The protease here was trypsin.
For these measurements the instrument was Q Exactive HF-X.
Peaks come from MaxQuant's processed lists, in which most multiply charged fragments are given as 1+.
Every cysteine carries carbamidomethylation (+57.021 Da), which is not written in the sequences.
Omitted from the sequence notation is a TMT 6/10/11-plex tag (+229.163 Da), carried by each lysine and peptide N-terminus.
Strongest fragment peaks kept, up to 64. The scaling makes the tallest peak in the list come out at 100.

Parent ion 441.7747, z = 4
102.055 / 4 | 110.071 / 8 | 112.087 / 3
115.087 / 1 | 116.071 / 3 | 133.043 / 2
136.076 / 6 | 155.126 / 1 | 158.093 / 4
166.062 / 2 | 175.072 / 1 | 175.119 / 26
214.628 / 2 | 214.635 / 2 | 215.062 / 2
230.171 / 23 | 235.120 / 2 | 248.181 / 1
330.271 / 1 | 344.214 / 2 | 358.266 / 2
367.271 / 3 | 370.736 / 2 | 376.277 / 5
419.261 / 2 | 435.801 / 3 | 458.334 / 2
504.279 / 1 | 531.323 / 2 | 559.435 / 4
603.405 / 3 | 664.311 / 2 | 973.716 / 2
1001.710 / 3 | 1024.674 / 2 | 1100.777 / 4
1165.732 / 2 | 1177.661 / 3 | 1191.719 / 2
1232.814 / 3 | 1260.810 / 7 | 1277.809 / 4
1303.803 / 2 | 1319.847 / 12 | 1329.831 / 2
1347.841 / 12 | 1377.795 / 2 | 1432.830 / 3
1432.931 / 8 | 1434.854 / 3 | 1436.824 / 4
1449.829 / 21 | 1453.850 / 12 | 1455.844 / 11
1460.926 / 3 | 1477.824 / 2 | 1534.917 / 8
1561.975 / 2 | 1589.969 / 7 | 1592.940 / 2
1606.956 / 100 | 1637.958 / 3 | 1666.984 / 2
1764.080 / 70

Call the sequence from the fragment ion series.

At charge 4+, a precursor m/z of 441.7747 gives a neutral mass of 1763.070 Da.

y ions in order from the C-terminus, measured from water plus a proton (19.018):
y1 175.119: +156.101 = R
y ion 504.279: +329.160 = residues not identified by this step
y ion 664.311: +160.032 = C(+57.02)
y ion 1177.661: +513.350 = tentatively K(+229.16) + R, order unknown
Last y -> MH+ (whole peptide): 586.42 = K(+229.16) with the terminal +229.16

b series from the N-terminal end, starting value H+ (1.007):
b ion 1001.710: +1000.703 = residues not identified by this step
b ion 1100.777: +99.067 = V
b ion 1260.810: +160.033 = C(+57.02)
b ion 1347.841: +87.031 = S
b ion 1460.926: +113.085 = L/I
b ion 1589.969: +129.043 = E
How far from the last b ion to MH+ minus water? 156.10 = R

Across the two ladders, b 1001.710 to the complement of y 1177.661: 414.29 = tentatively G + K(+229.16), order unknown

So far the sequence reads K{414.29}VCSLER, with masses in place of the unread parts. Mass does not tell L from I, so L stands for either.

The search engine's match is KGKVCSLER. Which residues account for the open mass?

414.29: GK[+229.1629], 414.279 by calculation
Total: 1763.070 Da calculated, 1763.070 Da from the precursor.

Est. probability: 99%
Assignments: 102.055 -> immonium E, 112.087 -> immonium R-NH3, 133.043 -> immonium C(cam), 158.093 -> y1-NH3+, 175.119 -> y1+, 230.171 -> whole tag, 504.279 -> y4+, 559.435 -> a1+, 664.311 -> y5+, 973.716 -> a3+, 1001.710 -> b3+, 1100.777 -> b4+, 1177.661 -> y8+, 1232.814 -> a5+, 1260.810 -> b5+, 1319.847 -> a6+, 1329.831 -> b6-H2O+, 1347.841 -> b6+, 1432.931 -> a7+, 1460.926 -> b7+, 1561.975 -> a8+, 1589.969 -> b8+, 1764.080 -> p+